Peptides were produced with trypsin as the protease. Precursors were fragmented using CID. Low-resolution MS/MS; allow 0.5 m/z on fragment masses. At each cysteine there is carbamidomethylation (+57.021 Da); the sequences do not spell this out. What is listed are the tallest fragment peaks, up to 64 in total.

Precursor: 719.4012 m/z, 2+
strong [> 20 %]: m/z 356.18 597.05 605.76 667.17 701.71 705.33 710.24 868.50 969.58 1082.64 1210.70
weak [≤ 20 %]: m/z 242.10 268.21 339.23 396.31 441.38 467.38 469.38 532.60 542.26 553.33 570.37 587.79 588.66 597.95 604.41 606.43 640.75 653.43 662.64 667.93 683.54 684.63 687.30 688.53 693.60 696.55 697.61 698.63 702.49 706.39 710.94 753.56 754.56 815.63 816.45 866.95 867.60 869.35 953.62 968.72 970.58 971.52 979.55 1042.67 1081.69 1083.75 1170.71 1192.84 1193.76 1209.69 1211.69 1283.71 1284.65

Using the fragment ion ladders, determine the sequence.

Precursor m/z = 719.4012, charge = 2+, neutral mass = 1436.788 Da.

In the y series, reading runs from the C-terminus and begins at water plus a proton (19.018):
y? 268.21: +249.19 = an open gap
y? 396.31: +128.10 = K/Q
y? 467.38: +71.07 = A
y? 604.41: +137.03 = H
y? 705.33: +100.92 = T
y? 868.50: +163.17 = Y
y? 969.58: +101.08 = T
y? 1082.64: +113.06 = L/I
y? 1210.70: +128.06 = K/Q
From: last y ion; to: whole peptide (MH+); difference: 227.10 = a gap, perhaps A + R, or K/Q + V, or L/I + N

b-ion ladder, read starting at the N-terminus, from a single proton (1.007):
b? 356.18: +355.17 = an open gap
b? 469.38: +113.20 = L/I
b? 570.37: +100.99 = T
b? 971.52: +401.15 = an open gap
b? 1042.67: +71.15 = A
b? 1170.71: +128.04 = K/Q
b? 1283.71: +113.00 = L/I
Mass difference, last b ion to MH+ minus H2O: 136.07 = an open gap

From these steps alone: [gap 227.10](K/Q)LTYTHA(K/Q)L[gap 136.07]. L stands for leucine or isoleucine, which have the same mass.

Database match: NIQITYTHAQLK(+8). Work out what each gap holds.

NI accounts for the 227.10 gap (calc. 227.127).
K(+8) accounts for the 136.07 gap (calc. 136.109).
The peptide's calculated mass is 1436.787 Da.

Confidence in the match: 0.99
Matched peaks:
m/z 969.58: y8
m/z 597.05: y10-H2O++
m/z 1082.64: y9
m/z 605.76: y10++
m/z 868.50: y7
m/z 710.24: prec-H2O++
m/z 705.33: y6
m/z 1210.70: y10
m/z 356.18: b3
m/z 604.41: y5
m/z 1283.71: b11
m/z 469.38: b4
m/z 1170.71: b10
m/z 970.58: y8 isotope
m/z 570.37: b5
m/z 1083.75: y9 isotope
m/z 467.38: y4
m/z 1193.76: y10-NH3
m/z 339.23: b3-NH3
m/z 1211.69: y10 isotope
m/z 553.33: b5-NH3
m/z 971.52: b8
m/z 869.35: y7 isotope
m/z 1042.67: b9
m/z 816.45: b7-H2O
m/z 953.62: b8-H2O
m/z 268.21: y2
m/z 396.31: y3
m/z 706.39: y6 isotope
m/z 1284.65: b11 isotope
m/z 441.38: a4